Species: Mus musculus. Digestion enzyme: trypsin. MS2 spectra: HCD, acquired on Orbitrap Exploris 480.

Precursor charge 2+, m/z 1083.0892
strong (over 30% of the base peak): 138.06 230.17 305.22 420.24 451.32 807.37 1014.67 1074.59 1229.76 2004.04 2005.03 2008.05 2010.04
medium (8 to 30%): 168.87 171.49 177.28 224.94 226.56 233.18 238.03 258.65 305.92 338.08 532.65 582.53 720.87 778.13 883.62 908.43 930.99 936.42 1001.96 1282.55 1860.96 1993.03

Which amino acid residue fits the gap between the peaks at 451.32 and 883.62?
Spacing 432.30 -> lysine (K) with a TMTpro tag, residue mass 432.30.

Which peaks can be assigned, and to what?
451.32 -> y1; 305.22 -> whole tag; 1229.76 -> y5; 420.24 -> b1; 1014.67 -> y3; 807.37 -> b4; 883.62 -> y2; 936.42 -> b5; 908.43 -> a5; 1282.55 -> b8

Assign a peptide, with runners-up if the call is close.
[+304.2071]-DEEEESQMK[+304.2071]K[+304.2071]
Confidence: confident, 99%

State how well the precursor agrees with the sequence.
The m/z calculates to 1083.0824, so the error is +6.2 ppm.

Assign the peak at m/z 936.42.
Identity of m/z 936.42: b5 - the first 5 residues (DEEEE), charge 1+.

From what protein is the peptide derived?
Drebrin (Dbn1, Q9QXS6), residues 262 to 271.